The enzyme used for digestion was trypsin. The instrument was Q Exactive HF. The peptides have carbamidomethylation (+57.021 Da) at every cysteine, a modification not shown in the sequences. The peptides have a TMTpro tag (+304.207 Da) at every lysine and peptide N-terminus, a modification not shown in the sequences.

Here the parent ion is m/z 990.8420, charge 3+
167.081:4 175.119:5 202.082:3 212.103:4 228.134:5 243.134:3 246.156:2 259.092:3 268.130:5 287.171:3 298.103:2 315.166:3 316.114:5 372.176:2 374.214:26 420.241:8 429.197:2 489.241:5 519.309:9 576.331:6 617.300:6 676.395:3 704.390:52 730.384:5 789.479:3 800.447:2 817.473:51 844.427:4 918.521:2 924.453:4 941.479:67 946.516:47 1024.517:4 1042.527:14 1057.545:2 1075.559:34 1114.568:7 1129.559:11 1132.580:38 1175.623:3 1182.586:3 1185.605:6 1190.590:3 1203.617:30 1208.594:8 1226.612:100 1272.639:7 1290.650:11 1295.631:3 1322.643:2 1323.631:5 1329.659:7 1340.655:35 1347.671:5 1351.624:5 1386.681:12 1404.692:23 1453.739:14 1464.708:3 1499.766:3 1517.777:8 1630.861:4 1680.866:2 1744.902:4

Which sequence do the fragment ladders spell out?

The precursor appears at m/z 990.8420 with charge 3+; its neutral mass is 2969.504 Da.

The y ladder begins at 19.018 (water plus a proton) and is read from the C-terminus:
y1 175.119: +156.101 = R
y2 246.156: +71.037 = A
y 374.214: +128.058 = a gap that could be Q, or A + G
y 489.241: +115.027 = D
y 617.300: +128.059 = Q
y 730.384: +113.084 = L/I
y 844.427: +114.043 = N
y 941.479: +97.052 = P
y 1042.527: +101.048 = T
y 1129.559: +87.032 = S
y 1226.612: +97.053 = P
y 1340.655: +114.043 = N
y 1453.739: +113.084 = L/I
y 1680.866: +227.127 = a gap that could be A + R, or L/I + N, or Q + V
Beyond the last y ion, up to the whole peptide (MH+): 1289.65 = an unread stretch

The b series goes from the N-terminus, and its starting value is a proton (1.007):
b1 420.241: +419.234 = D with the terminal +304.21
b2 519.309: +99.068 = V
b3 576.331: +57.022 = G
b4 704.390: +128.059 = Q
b5 817.473: +113.083 = L/I
b6 946.516: +129.043 = E
b7 1075.559: +129.043 = E
b8 1132.580: +57.021 = G
b9 1203.617: +71.037 = A
b10 1290.650: +87.033 = S
b11 1347.671: +57.021 = G
b12 1404.692: +57.021 = G
b13 1517.777: +113.085 = L/I
b14 1630.861: +113.084 = L/I
b15 1744.902: +114.041 = N

Sequence with mass gaps: DVGQLEEGASGGLLNPSTPNLQD{128.058}AR. Any L could be I.

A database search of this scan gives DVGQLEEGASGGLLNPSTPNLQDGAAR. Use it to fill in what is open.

GA accounts for the 128.058 gap (calc. 128.059).
The whole peptide comes to 2969.501 Da, against 2969.504 measured.

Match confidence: high, 99%
Annotation: y1 175.119 | int SGG 202.082 | int NP 212.103 | int LN 228.134 | int LE 243.134 | y2 246.156 | int EE 259.092 | int EEG-H2O 298.103 | int SGGL 315.166 | int EEG 316.114 | int LEE 372.176 | y4 374.214 | b1 420.241 | int LEEG 429.197 | y5 489.241 | b2 519.309 | b3 576.331 | y6 617.300 | a4 676.395 | b4 704.390 | y7 730.384 | a5 789.479 | b5-NH3 800.447 | b5 817.473 | y8 844.427 | a6 918.521 | y9-NH3 924.453 | y9 941.479 | b6 946.516 | y10-H2O 1024.517 | y10 1042.527 | b7-H2O 1057.545 | b7 1075.559 | b8-H2O 1114.568 | y11 1129.559 | b8 1132.580 | a9 1175.623 | b9-H2O 1185.605 | b9 1203.617 | y12-H2O 1208.594 | y12 1226.612 | b10-H2O 1272.639 | b10 1290.650 | y13-H2O 1322.643 | y13-NH3 1323.631 | b11-H2O 1329.659 | y13 1340.655 | b11 1347.671 | b12-H2O 1386.681 | b12 1404.692 | y14 1453.739 | b13-H2O 1499.766 | b13 1517.777 | b14 1630.861 | y17 1680.866 | b15 1744.902